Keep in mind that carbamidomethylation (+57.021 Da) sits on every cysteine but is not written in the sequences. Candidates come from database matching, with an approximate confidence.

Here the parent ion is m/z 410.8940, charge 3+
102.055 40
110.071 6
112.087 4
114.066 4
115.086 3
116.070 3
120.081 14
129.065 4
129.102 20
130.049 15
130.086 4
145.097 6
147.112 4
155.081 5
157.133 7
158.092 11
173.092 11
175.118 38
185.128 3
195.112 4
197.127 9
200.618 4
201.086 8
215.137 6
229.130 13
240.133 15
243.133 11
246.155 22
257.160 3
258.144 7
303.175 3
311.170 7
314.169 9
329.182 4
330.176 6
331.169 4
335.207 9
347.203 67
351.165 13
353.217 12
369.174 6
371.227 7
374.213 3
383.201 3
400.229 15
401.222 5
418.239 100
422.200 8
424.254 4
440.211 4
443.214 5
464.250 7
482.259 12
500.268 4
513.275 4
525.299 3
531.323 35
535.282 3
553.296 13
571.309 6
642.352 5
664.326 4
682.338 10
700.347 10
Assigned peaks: 175.118 y1 +R, 246.155 y2 +A, 347.203 y3 +T, 418.239 y4 +A, 531.323 y5 +L, 258.144 b2 +EK, 371.227 b3 +L, 500.268 b4 +E, 571.309 b5 +A, 700.347 b6 +E, 158.092 y1-NH3, 229.130 y2-NH3, 330.176 y3-NH3, 400.229 y4-H2O, 200.618 y4-H2O^2, 257.160 y5-H2O^2, 642.352 y6-H2O, 240.133 b2-H2O, 353.217 b3-H2O, 482.259 b4-H2O, 553.296 b5-H2O, 682.338 b6-H2O, 102.055 a1, 145.097 int(AT-CO), 155.081 int(AT-H2O), 157.133 int(LA-CO), 173.092 int(AT), 185.128 int(LA), 201.086 int(EA), 215.137 int(LE-CO), 243.133 int(LE), 314.169 int(LEA), 443.214 int(LEAE), 112.087 imm. R-NH3
Putative peptide: EKLEAELATAR [99%]
Theoretical neutral mass: 1229.6616 Da
Intensity explained: 74%
Bond coverage: 9 of 10
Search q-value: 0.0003
Organism: Homo sapiens
Observed mass: 1229.660 Da
Residues the ladder does not order: E1-K2

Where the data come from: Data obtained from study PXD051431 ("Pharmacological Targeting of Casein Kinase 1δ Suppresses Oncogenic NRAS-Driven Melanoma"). Species: Homo sapiens. Conditions of this sample: material: cells; treatment: bait: FLAG-S-USP46; extract: tandem affinity purification (anti-FLAG then S-protein). Enzymatic digestion was performed using trypsin. MS/MS on Q Exactive, fragmentation by HCD.